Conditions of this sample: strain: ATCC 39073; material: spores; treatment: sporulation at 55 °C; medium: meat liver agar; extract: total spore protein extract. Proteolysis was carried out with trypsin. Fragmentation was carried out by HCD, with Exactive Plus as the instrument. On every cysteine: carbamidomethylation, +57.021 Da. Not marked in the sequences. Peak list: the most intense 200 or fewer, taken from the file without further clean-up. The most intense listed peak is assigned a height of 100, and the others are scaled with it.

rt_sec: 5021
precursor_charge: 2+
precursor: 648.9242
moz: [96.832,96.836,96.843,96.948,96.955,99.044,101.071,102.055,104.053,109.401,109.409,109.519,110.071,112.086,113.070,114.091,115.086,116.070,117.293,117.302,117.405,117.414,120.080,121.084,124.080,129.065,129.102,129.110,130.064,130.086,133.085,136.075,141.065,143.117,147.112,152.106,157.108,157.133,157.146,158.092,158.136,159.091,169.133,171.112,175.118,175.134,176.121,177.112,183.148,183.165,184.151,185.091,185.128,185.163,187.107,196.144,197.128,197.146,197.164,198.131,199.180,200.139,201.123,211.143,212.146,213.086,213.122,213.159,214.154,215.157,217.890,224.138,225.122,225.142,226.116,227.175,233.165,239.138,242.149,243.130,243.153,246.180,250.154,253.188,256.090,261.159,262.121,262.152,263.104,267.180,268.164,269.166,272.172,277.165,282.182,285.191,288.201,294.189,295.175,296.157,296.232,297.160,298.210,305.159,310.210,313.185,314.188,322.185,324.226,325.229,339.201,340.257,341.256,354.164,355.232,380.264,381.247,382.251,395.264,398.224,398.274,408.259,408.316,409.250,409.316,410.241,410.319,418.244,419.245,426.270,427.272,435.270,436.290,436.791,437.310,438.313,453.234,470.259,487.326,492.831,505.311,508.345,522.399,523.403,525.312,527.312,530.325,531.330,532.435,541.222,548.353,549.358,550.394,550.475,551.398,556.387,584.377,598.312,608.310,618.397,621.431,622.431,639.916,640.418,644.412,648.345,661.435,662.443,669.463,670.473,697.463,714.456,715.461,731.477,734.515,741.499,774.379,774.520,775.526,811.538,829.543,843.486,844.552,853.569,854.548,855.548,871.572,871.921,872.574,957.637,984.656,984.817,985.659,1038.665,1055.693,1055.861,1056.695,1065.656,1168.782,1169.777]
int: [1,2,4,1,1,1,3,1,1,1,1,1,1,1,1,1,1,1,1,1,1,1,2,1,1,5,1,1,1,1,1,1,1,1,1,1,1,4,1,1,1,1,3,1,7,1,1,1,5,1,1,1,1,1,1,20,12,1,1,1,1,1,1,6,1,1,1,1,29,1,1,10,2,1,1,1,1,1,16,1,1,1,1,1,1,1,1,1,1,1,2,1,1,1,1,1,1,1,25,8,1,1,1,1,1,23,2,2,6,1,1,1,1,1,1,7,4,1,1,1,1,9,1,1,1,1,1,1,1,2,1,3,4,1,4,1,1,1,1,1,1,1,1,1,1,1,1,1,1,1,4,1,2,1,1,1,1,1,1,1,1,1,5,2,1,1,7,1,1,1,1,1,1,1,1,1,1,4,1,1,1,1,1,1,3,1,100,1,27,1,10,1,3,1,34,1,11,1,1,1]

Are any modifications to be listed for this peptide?
Nope.

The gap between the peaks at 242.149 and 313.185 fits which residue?
The observed gap, 71.036, agrees with the residue mass of alanine (A), 71.037.

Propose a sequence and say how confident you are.
#1 QIAIPLLLLFR [99%]

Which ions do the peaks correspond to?
175.12 → y1
322.19 → y2
435.27 → y3
548.35 → y4
661.44 → y5
774.52 → y6
871.57 → y7
436.29 → y7(2+)
984.66 → y8
492.83 → y8(2+)
1055.69 → y9
1168.78 → y10
242.15 → b2
313.19 → b3
426.27 → b4
157.11 → y1-H2O
158.09 → y1-NH3
305.16 → y2-NH3
418.24 → y3-NH3
531.33 → y4-NH3
644.41 → y5-NH3
854.55 → y7-NH3
1038.67 → y9-NH3
224.14 → b2-H2O
225.12 → b2-NH3
295.18 → b3-H2O
296.16 → b3-NH3
408.26 → b4-H2O
505.31 → b5-H2O
618.40 → b6-H2O
731.48 → b7-H2O
957.64 → b9-H2O
101.07 → a1
214.15 → a2
285.19 → a3
398.27 → a4
639.92 → p-H2O(2+)
157.13 → internal-IA-CO
183.15 → internal-IP-CO
185.13 → internal-IA
199.18 → internal-LL-CO
211.14 → internal-IP
227.18 → internal-LL
233.17 → internal-LF-CO
261.16 → internal-LF
282.18 → internal-AIP
298.21 → internal-IAI
324.23 → internal-IPL
340.26 → internal-LLL
395.26 → internal-IAIP
437.31 → internal-IPLL
487.33 → internal-LLLF
550.39 → internal-PLLLL
697.46 → internal-PLLLLF
112.09 → imm(R-NH3)
120.08 → imm(F)
121.08 → imm(F)+i
158.14 → internal-IA-CO+i
176.12 → y1+i
184.15 → internal-IP-CO+i
212.15 → internal-IP+i
215.16 → a2+i
225.14 → b2-H2O+i
243.15 → b2+i
297.16 → b3-NH3+i
314.19 → b3+i
325.23 → internal-IPL+i
419.25 → y3-NH3+i
427.27 → b4+i
436.79 → y7(2+)+i
438.31 → internal-IPLL+i
549.36 → y4+i
551.40 → internal-PLLLL+i
640.42 → p-H2O(2+)+i
662.44 → y5+i
775.53 → y6+i
855.55 → y7-NH3+i
872.57 → y7+i
985.66 → y8+i
1056.70 → y9+i
1169.78 → y10+i

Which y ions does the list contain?
y1, y2, y3, y4, y5, y6, y7, y8, y9 and y10.

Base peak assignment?
m/z 871.572 is assigned as y7, that is, the last 7 residues (PLLLLFR), charge 1+.

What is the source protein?
FAD-dependent thymidylate synthase (Moth_2482, Q2RFM5), residues 183 to 193; number of other genes with the same peptide: 1.

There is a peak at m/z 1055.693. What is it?
m/z 1055.693 is labelled y9, which refers to the last 9 residues (AIPLLLLFR), charge 1+.